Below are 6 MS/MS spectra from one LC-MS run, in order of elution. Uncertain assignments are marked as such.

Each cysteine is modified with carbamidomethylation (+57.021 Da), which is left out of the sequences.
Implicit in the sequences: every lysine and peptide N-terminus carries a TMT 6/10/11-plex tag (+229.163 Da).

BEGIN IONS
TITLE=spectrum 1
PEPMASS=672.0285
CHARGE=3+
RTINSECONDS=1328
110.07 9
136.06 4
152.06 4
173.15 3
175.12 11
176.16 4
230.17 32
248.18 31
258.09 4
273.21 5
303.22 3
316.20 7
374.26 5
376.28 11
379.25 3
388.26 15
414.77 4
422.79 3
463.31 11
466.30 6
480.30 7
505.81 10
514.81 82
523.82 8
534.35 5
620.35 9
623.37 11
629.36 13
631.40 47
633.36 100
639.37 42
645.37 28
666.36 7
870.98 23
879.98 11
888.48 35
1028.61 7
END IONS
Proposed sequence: SKTPSS[Phospho]PCPASK (95%)
Chemical formula: C75[13C]12H148N18[15N]3O28PS
Protein match: Inner centromere protein (INCENP, Q9NQS7)
Residues the ladder does not order: S1-T3, P4-S5, P7-C8
Explained peaks:
376.28 → y1
463.31 → y2
534.35 → y3
631.40 → y4
316.20 → y4^2+
888.48 → y6
388.26 → b3^2+
480.30 → b5^2+
379.25 → b3-H2O^2+
1028.61 → b6-H3PO4
514.81 → b6-H3PO4^2+
639.37 → prec-H3PO4^3+
666.36 → prec-NH3^3+
258.09 → int. PC
230.17 → cleaved tag

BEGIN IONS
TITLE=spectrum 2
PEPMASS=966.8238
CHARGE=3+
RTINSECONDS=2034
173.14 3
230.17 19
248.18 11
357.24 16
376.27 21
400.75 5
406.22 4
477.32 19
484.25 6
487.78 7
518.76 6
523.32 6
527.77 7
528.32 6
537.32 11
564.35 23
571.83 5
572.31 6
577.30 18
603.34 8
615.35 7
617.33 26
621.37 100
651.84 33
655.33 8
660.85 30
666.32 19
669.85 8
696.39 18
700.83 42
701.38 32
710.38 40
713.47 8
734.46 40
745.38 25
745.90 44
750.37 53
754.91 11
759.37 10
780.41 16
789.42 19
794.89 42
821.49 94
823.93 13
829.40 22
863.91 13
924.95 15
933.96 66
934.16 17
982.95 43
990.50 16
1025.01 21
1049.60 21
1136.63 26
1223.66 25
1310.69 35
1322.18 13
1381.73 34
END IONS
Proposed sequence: KGS[Phospho]SSSVCSVASSSDISLGSTK (90%); or KGSS[Phospho]SSVCSVASSSDISLGSTK (5%)
Chemical formula: C108[13C]12H208N28[15N]3O46PS
Protein match: E3 ubiquitin-protein ligase HECTD1 (HECTD1, Q9ULT8)
Residues the ladder does not order: K1-S3, S4-C8, S9-V10
Explained peaks (first sequence):
376.27 → y1
477.32 → y2
564.35 → y3
621.37 → y4
734.46 → y5
821.49 → y6
1049.60 → y8
1136.63 → y9
1223.66 → y10
1310.69 → y11
1381.73 → y12
406.22 → b3^2+
666.32 → b8^2+
759.37 → b10^2+
794.89 → b11^2+
982.95 → b15^2+
713.47 → b3-H3PO4
357.24 → b3-H3PO4^2+
400.75 → b4-H3PO4^2+
484.25 → b5-H2O^2+
487.78 → b6-H3PO4^2+
527.77 → b6-H2O^2+
537.32 → b7-H3PO4^2+
577.30 → b7-H2O^2+
617.33 → b8-H3PO4^2+
660.85 → b9-H3PO4^2+
700.83 → b9-H2O^2+
710.38 → b10-H3PO4^2+
750.37 → b10-H2O^2+
745.90 → b11-H3PO4^2+
789.42 → b12-H3PO4^2+
829.40 → b12-H2O^2+
933.96 → b15-H3PO4^2+
990.50 → b16-H3PO4^2+
934.16 → prec-H3PO4^3+
230.17 → cleaved tag

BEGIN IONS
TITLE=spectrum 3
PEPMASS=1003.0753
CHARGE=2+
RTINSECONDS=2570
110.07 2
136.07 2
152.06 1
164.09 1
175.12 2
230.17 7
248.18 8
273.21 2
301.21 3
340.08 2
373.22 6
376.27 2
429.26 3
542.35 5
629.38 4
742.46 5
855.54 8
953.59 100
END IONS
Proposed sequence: AAGISLIVPGKS[Phospho]PTR (98%)
Chemical formula: C81[13C]8H156N21[15N]2O26P
Protein match: Rap1 GTPase-activating protein 1 (RAP1GAP, P47736)
Residues the ladder does not order: A2-G3, V8-S12, P13-T14
Explained peaks:
175.12 → y1
373.22 → y3
301.21 → b1
429.26 → b3
542.35 → b4
629.38 → b5
742.46 → b6
855.54 → b7
273.21 → a1
230.17 → cleaved tag

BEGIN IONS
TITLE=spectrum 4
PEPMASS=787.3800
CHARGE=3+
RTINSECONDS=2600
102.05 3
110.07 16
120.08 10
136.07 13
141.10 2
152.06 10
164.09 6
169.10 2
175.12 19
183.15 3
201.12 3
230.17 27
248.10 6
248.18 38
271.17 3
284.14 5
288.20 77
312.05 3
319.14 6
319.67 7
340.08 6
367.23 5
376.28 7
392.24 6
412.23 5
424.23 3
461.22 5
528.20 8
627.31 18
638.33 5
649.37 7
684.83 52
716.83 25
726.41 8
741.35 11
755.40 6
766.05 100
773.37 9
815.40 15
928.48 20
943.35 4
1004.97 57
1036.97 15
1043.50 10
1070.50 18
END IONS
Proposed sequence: SM[Oxidation]NLRPEEDDIPWEDLR (90%)
Chemical formula: C98[13C]4H159N26[15N]O35S
Protein match: N-alpha-acetyltransferase 25, NatB auxiliary subunit (NAA25, Q14CX7)
Residues the ladder does not order: S1-R5, P6-D9, P12-D15
Explained peaks:
175.12 → y1
288.20 → y2
815.40 → y6
928.48 → y7
1043.50 → y8
424.23 → b5^2+
716.83 → b10^2+
773.37 → b11^2+
1036.97 → b15^2+
271.17 → y2-NH3
766.05 → prec-CH4SO^3+
528.20 → int. PWED
102.05 → immonium E
230.17 → cleaved tag

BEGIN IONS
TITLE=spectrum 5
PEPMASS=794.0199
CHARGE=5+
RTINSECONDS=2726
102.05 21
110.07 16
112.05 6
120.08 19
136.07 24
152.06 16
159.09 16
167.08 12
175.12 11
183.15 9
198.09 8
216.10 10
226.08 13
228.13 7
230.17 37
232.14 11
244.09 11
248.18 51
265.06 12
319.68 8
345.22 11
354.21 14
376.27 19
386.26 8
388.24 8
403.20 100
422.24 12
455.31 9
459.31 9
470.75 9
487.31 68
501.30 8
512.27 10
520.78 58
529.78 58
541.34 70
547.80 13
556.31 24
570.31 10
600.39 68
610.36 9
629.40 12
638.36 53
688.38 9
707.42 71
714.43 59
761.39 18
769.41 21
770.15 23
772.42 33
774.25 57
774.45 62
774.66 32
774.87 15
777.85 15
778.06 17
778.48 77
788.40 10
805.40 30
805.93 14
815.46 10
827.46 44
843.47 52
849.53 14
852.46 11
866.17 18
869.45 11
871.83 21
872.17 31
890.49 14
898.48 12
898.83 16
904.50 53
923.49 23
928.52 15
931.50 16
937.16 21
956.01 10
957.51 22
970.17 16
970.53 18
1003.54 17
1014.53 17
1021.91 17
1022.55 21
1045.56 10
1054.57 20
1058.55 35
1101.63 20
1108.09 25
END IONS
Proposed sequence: TGVLNENTVSAGKDLSTS[Phospho]PKPSPIPS[Phospho]PVLGR (65%); or TGVLNENTVSAGKDLS[Phospho]TSPKPSPIPS[Phospho]PVLGR (20%); or TGVLNENTVS[Phospho]AGKDLSTSPKPSPIPS[Phospho]PVLGR (10%)
Protein match: EH domain-binding protein 1 (EHBP1, Q8NDI1)
Explained peaks (first sequence):
175.12 → y1
232.14 → y2
345.22 → y3
541.34 → y5
805.40 → y7
403.20 → y7^2+
827.46 → y13^2+
937.16 → y22^3+
970.17 → y23^3+
388.24 → b2
487.31 → b3
600.39 → b4
714.43 → b5
843.47 → b6
957.51 → b7
1058.55 → b8
1054.57 → b24^3+
610.36 → y6-H3PO4
707.42 → y7-H3PO4
354.21 → y7-H3PO4^2+
1101.63 → y11-H3PO4
778.48 → y13-H3PO4^2+
956.01 → y16-H3PO4^2+
970.53 → b15-H2O^2+
1014.53 → b16-NH3^2+
1108.09 → b18-H3PO4^2+
459.31 → a3
198.09 → int. NT-H2O
216.10 → int. NT
226.08 → int. NE-H2O
228.13 → int. LN
244.09 → int. NE
265.06 → int. S[Phospho]P
455.31 → int. PK
849.53 → int. PKPSPI
102.05 → immonium E
230.17 → cleaved tag

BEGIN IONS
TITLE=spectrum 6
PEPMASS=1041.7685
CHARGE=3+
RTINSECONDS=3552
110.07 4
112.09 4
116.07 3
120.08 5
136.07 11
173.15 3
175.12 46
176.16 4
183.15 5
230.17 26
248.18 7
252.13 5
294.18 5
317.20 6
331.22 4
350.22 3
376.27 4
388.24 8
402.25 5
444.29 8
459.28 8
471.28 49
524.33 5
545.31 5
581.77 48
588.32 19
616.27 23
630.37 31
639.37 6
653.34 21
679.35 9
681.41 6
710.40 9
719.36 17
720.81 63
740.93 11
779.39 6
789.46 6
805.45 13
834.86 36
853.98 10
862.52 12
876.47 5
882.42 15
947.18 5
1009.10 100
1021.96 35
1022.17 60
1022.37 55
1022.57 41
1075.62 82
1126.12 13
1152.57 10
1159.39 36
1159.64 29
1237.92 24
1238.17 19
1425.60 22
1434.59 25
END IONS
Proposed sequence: SAAEMYGS[Phospho]SFDLDYDFQRDYYDR (70%); or SAAEMYGSS[Phospho]FDLDYDFQRDYYDR (30%)
Protein match: Isoform C1 of Heterogeneous nuclear ribonucleoproteins C1/C2 (HNRNPC, P07910-2)
Explained peaks (first sequence):
175.12 → y1
616.27 → y4
581.77 → y8^2+
720.81 → y10^2+
834.86 → y12^2+
317.20 → b1
388.24 → b2
459.28 → b3
588.32 → b4
719.36 → b5
882.42 → b6
1009.10 → prec-H3PO4^3+
112.09 → immonium R-NH3
120.08 → immonium F
136.07 → immonium Y
230.17 → cleaved tag

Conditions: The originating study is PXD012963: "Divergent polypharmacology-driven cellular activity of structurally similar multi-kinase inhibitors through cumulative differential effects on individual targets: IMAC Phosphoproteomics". Sample from Homo sapiens. Sample conditions: strain: NCI-H1155; material: cells; health: lung cancer cell line; dose: 1 µM; time: 3 h; extract: IMAC phosphopeptide enrichment; tmt channels: DMSO vehicle, foretinib, cabozantinib (duplicates each). The peptides come from proteins digested with trypsin. Note that the instrument was Q Exactive.